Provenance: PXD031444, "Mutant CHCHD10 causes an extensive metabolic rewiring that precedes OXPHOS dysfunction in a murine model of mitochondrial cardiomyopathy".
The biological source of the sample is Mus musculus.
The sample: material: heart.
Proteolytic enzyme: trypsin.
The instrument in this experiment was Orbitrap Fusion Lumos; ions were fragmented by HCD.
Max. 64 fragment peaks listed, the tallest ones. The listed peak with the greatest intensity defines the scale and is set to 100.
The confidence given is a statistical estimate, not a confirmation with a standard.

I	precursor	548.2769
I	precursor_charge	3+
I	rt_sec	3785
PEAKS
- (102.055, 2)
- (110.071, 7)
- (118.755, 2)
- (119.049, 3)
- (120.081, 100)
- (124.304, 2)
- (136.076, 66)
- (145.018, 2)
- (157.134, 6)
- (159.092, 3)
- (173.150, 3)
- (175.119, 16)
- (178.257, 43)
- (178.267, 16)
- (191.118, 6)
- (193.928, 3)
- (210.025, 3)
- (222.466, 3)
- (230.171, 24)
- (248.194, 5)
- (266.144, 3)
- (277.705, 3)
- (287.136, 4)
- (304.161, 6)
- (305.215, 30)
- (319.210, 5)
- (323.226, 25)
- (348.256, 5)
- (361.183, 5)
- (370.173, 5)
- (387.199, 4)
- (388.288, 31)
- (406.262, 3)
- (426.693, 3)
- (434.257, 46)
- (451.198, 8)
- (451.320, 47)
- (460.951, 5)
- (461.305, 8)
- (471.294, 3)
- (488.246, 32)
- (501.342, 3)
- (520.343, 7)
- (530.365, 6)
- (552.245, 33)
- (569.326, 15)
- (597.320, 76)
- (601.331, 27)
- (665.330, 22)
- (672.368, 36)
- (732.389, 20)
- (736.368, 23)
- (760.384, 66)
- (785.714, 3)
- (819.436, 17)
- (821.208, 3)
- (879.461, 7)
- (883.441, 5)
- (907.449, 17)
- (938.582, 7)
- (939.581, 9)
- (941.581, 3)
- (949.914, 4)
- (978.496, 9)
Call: [+304.2071]-EYYFAITM[+15.9949]ER, 0.99
Modifications: a TMTpro tag on the N-terminus and oxidation on M8
Elemental formula: C69[13C]7H112N14[15N]2O22S
Theoretical neutral mass: 1641.8033 Da
Matched intensity: 68%
From protein: Succinate--CoA ligase [ADP-forming] subunit beta, mitochondrial (Sucla2, Q9Z2I9)
Protein positions: 166-175
Species: Mus musculus
Stretches of unproven order: none
Fragment assignments: 102.055 (Imm-E), 120.081 (Imm-F), 136.076 (Imm-Y), 175.119 (y1), 287.136 (y2-NH3), 304.161 (y2), 305.215 (whole tag), 387.199 (y3-CH4SO), 406.262 (a1), 434.257 (b1), 451.198 (y3), 488.246 (y4-CH4SO), 552.245 (y4), 569.326 (a2), 597.320 (b2), 601.331 (y5-CH4SO), 665.330 (y5), 672.368 (y6-CH4SO), 732.389 (a3), 736.368 (y6), 760.384 (b3), 819.436 (y7-CH4SO), 879.461 (a4), 883.441 (y7), 907.449 (b4), 978.496 (b5)